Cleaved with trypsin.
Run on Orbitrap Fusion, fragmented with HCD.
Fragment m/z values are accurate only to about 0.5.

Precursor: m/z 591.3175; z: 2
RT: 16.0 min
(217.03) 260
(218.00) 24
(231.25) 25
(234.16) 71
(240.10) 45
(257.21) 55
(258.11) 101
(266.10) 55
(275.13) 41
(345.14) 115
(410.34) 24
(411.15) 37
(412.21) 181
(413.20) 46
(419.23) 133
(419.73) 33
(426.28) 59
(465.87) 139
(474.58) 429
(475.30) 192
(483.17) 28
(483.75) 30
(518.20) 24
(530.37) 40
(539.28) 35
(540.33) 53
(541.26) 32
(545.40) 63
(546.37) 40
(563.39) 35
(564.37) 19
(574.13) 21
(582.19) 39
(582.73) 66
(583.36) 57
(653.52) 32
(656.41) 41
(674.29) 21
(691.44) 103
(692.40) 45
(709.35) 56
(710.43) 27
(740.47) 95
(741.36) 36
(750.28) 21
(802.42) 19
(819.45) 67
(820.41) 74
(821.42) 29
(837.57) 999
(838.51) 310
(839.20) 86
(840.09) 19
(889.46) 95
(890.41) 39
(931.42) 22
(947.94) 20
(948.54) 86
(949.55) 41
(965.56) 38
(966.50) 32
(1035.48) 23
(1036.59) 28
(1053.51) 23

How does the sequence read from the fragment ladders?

Precursor neutral mass is 1180.620 Da (m/z 591.3175, charge state 2+).

We read the y series from the C-terminus, starting from water plus a proton (19.018):
y2 275.13: +256.11 = possibly K/Q + K/Q
y3 412.21: +137.08 = H
y4 540.33: +128.12 = K/Q
y5 653.52: +113.19 = L/I
y6 740.47: +86.95 = S
y7 837.57: +97.10 = P
y8 965.56: +127.99 = K/Q
Step from the final y ion to the whole peptide (MH+): 216.07 = a mass that would fit C + L/I, or D + T, or E + S

b ions: N-terminus first, starting mass one proton (1.007):
b2 217.03: +216.02 = a mass that would fit C + L/I, or D + T, or E + S
b3 345.14: +128.11 = K/Q
b(n) 1035.48: +690.34 = an unread stretch
(MH+ - H2O) less the final b ion: 128.14 = K/Q

b 1035.48 plus y 275.13 differs from the neutral mass plus two protons by 127.98 = K/Q

Reading, N- to C-terminus: <gap 216.02>(K/Q)PSL(K/Q)H(K/Q)(K/Q) (unresolved stretches are given as masses). L stands for leucine or isoleucine, which have the same mass.

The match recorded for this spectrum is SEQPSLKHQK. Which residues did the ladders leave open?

- SE: calculated 216.075, observed 216.02
Whole peptide: calculated 1180.620 Da, measured 1180.620.

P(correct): 0.99
Annotated peaks: 217.03 (b2) | 257.21 (y2-H2O) | 258.11 (y2-NH3) | 275.13 (y2) | 345.14 (b3) | 412.21 (y3) | 413.20 (y3 isotope) | 419.23 (y7++) | 474.58 (y8-H2O++) | 540.33 (y4) | 653.52 (y5) | 740.47 (y6) | 741.36 (y6 isotope) | 819.45 (y7-H2O) | 837.57 (y7) | 838.51 (y7 isotope) | 889.46 (b8-H2O) | 948.54 (y8-NH3) | 949.55 (y8-NH3 isotope) | 965.56 (y8) | 1035.48 (b9)